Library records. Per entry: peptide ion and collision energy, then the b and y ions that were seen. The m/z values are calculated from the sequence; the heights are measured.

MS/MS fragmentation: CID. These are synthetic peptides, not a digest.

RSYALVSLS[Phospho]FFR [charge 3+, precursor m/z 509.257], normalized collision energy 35
<pre>
m/z 175.119; y 800; ion y1
m/z 235.132; y 300; ion y3++
m/z 239.624; y 100; ion b4++
m/z 244.140; y 500; ion b2
m/z 296.166; y 400; ion b5++
m/z 322.187; y 2000; ion y2
m/z 345.700; y 3401; ion b6++
m/z 375.173; y 2500; ion y5++
m/z 389.216; y 1899; ion b7++
m/z 407.204; y 200; ion b3
m/z 418.689; y 10000; ion y6++
m/z 445.758; y 1500; ion b8++
m/z 468.223; y 3799; ion y7++
m/z 469.256; y 1899; ion y3
m/z 478.241; y 1400; ion b4
m/z 524.765; y 100; ion y8++
m/z 529.258; y 400; ion b9++
m/z 591.325; y 6499; ion b5
m/z 602.792; y 400; ion b10++
m/z 636.254; y 5200; ion y4
m/z 641.815; y 600; ion y10++
m/z 676.326; y 1400; ion b11++
m/z 685.331; y 200; ion y11++
m/z 690.393; y 5400; ion b6
m/z 749.338; y 1400; ion y5
m/z 777.425; y 1200; ion b7
m/z 836.370; y 3799; ion y6
m/z 935.439; y 400; ion y7
</pre>

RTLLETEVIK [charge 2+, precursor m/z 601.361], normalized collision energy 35
<pre>
m/z 258.156; y 1000; ion b2
m/z 260.197; y 2100; ion y2
m/z 295.181; y 200; ion y5++
m/z 357.711; y 800; ion b6++
m/z 359.265; y 1500; ion y3
m/z 359.703; y 200; ion y6++
m/z 371.240; y 1801; ion b3
m/z 416.245; y 200; ion y7++
m/z 422.232; y 500; ion b7++
m/z 471.766; y 700; ion b8++
m/z 472.787; y 500; ion y8++
m/z 484.324; y 800; ion b4
m/z 488.308; y 2000; ion y4
m/z 523.311; y 500; ion y9++
m/z 528.308; y 400; ion b9++
m/z 589.356; y 800; ion y5
m/z 613.367; y 800; ion b5
m/z 714.414; y 500; ion b6
m/z 718.398; y 1100; ion y6
m/z 831.482; y 100; ion y7
m/z 843.457; y 10000; ion b7
m/z 942.525; y 5801; ion b8
m/z 944.566; y 300; ion y8
m/z 1045.614; y 300; ion y9
m/z 1055.609; y 3799; ion b9
</pre>

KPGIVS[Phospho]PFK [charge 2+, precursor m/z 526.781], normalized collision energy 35
<pre>
m/z 198.634; y 400; ion b4++
m/z 226.155; y 4299; ion b2
m/z 248.168; y 100; ion b5++
m/z 283.176; y 1600; ion b3
m/z 294.181; y 100; ion y2
m/z 329.154; y 300; ion y5++
m/z 331.667; y 100; ion b6++
m/z 380.194; y 300; ion b7++
m/z 391.234; y 3401; ion y3
m/z 396.261; y 700; ion b4
m/z 414.207; y 2700; ion y7++
m/z 453.728; y 600; ion b8++
m/z 462.733; y 2200; ion y8++
m/z 495.329; y 10000; ion b5
m/z 558.232; y 800; ion y4
m/z 657.301; y 600; ion y5
m/z 662.327; y 600; ion b6
m/z 759.380; y 600; ion b7
m/z 770.385; y 100; ion y6
m/z 827.406; y 5801; ion y7
m/z 906.448; y 1600; ion b8
m/z 924.459; y 5200; ion y8
</pre>

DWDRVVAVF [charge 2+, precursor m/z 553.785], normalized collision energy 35
<pre>
m/z 166.086; y 1000; ion y1
m/z 265.155; y 600; ion y2
m/z 336.192; y 500; ion y3
m/z 421.711; y 1600; ion b7++
m/z 435.260; y 300; ion y4
m/z 471.246; y 10000; ion b8++
m/z 534.329; y 200; ion y5
m/z 672.310; y 300; ion b5
m/z 771.378; y 1700; ion b6
m/z 805.457; y 200; ion y7
m/z 842.416; y 2400; ion b7
m/z 941.484; y 3701; ion b8
</pre>